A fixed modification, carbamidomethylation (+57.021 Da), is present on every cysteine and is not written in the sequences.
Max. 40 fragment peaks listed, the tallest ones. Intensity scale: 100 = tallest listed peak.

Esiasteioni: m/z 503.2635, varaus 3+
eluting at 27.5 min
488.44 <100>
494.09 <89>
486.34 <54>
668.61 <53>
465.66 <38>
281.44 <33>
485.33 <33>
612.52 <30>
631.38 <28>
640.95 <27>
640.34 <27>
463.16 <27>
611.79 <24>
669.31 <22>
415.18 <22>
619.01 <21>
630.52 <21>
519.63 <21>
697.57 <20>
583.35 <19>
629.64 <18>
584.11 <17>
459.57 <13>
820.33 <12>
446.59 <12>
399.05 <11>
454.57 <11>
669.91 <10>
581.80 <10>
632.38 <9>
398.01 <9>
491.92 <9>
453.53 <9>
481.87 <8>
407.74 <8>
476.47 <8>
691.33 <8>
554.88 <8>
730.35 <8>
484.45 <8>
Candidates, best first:
* GGGGGGGALPHYVGPVR 99%
Mods: none | Formula: C66H102N22O19 | Calculated monoisotopic mass: 1506.7692 Da | Precursor mass error: -0.3 ppm | Share of listed intensity explained: 28% | Bond coverage: 9 of 16 | Protein's organism: Chlamydomonas reinhardtii
Marked peaks:
ion	m/z
y14^2+	668.61
y15^3+	465.66
y13^2+	640.34
y8^2+	463.16
y12^2+	611.79
y9^2+	519.63
y15^2+	697.57
y11^2+	583.35
y14^3+	446.59
y10^2+	554.88
y16^3+	484.45

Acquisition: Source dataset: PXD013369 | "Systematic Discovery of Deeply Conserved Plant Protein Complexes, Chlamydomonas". The sample under study is from Chlamydomonas reinhardtii. Sample details: run type: fraction series; material: whole cells; fraction: 50. The peptides come from proteins digested with trypsin. The fragments were produced by CID. Fragments were measured at unit resolution, so match them within 0.5 m/z.